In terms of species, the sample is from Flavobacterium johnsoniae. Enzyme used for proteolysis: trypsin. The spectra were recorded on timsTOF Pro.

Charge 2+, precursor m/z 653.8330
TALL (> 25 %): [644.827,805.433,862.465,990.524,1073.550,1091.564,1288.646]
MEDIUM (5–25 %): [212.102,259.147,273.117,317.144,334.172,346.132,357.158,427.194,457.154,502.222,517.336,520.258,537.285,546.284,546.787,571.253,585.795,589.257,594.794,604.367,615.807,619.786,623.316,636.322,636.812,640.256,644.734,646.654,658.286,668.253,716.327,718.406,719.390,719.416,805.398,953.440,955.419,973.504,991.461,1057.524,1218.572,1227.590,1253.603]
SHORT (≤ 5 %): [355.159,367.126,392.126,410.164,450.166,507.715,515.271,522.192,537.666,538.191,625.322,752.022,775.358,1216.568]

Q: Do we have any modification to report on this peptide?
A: No modification to report.

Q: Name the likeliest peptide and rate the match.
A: TNTQGSNSSIGLK
Reliability: 99%

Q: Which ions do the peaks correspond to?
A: 273.12 internal QGS, 317.14 b(3), 346.13 internal GSNS, 427.19 b(4)-H2O, 502.22 b(5), 517.34 y(5), 537.29 y(11)-H2O^2, 546.28 y(11)^2, 571.25 b(6)-H2O, 589.26 b(6), 594.79 y(12)-NH3^2, 604.37 y(6), 644.83 precursor-H2O^2, 718.41 y(7), 805.43 y(8), 862.47 y(9), 973.50 y(10)-NH3, 990.52 y(10), 1073.55 y(11)-H2O, 1091.56 y(11)

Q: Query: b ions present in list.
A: b3, b5 and b6.